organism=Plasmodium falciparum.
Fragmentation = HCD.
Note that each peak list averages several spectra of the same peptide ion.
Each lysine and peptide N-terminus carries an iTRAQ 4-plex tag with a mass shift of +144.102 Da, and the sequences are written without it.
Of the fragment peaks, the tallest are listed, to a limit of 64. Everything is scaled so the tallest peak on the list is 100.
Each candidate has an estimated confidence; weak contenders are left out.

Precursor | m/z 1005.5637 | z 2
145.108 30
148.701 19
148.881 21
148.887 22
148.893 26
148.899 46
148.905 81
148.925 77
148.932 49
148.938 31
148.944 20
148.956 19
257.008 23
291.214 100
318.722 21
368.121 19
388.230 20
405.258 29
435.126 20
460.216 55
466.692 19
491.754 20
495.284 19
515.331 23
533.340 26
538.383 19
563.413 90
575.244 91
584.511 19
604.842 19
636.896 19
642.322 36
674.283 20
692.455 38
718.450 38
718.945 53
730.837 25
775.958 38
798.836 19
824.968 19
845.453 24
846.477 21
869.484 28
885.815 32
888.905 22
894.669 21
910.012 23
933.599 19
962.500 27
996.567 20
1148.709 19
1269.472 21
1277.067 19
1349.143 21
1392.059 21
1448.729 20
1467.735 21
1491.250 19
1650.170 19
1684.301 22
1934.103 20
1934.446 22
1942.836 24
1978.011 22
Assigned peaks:
y1 +K	291.214
y2 +K	563.413
y3 +E	692.455
y5 +QI	933.599
y8++ +TKE	718.450
y9++ +D	775.958
b3 +EAD	460.216
b4 +D	575.244
y10-NH3++	824.968
parent-H2O++	996.567
IEK internal	515.331
whole tag	145.108
y8++ iso1	718.945
Assignment: EADDTKEQIEKK - 99%
Explained intensity: 32%
Bond coverage: 6 of 11
Residues the ladder does not order: E1-D3, T5-E7, Q8-I9